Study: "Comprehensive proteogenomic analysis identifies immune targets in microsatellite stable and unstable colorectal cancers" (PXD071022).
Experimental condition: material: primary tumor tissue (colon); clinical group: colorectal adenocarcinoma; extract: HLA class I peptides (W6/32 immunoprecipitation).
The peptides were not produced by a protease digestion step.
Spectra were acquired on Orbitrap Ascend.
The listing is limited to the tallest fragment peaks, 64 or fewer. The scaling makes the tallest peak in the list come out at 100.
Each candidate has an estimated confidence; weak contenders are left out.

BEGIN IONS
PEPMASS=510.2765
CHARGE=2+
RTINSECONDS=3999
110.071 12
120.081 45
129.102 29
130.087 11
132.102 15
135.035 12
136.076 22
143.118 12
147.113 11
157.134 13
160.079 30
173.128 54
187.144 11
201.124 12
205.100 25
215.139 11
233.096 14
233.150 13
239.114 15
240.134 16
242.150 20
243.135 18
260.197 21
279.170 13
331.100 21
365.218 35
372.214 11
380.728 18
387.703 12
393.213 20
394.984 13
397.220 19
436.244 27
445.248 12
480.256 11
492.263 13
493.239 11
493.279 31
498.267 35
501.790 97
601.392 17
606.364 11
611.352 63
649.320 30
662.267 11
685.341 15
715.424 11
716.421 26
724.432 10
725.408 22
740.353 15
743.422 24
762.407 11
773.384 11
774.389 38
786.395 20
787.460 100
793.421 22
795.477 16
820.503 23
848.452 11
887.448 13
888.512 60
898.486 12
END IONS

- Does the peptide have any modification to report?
  Negative.

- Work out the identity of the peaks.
  147.113 y1 +K
260.197 y2 +L
601.392 y5 +VIE
716.421 y6 +D
787.460 y7 +A
888.512 y8 +T
233.096 b2 +MT
129.102 y1-H2O
130.087 y1-NH3
372.214 y3-NH3
436.244 y8-NH3^2+
205.100 a2

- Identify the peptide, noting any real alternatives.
  MTADVIELK
Assignment confidence: near certain, 99%
Other possibilities: none close

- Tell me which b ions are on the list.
  b2.

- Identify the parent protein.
  Isoleucine--tRNA ligase, mitochondrial (IARS2, Q9NSE4), residues 949 to 957.

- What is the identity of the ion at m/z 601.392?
  Peak m/z 601.392 -> y5: the last 5 residues (VIELK), charge 1+.

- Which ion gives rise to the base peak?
  m/z 787.460 is identified as y7, representing the last 7 residues (ADVIELK), charge 1+.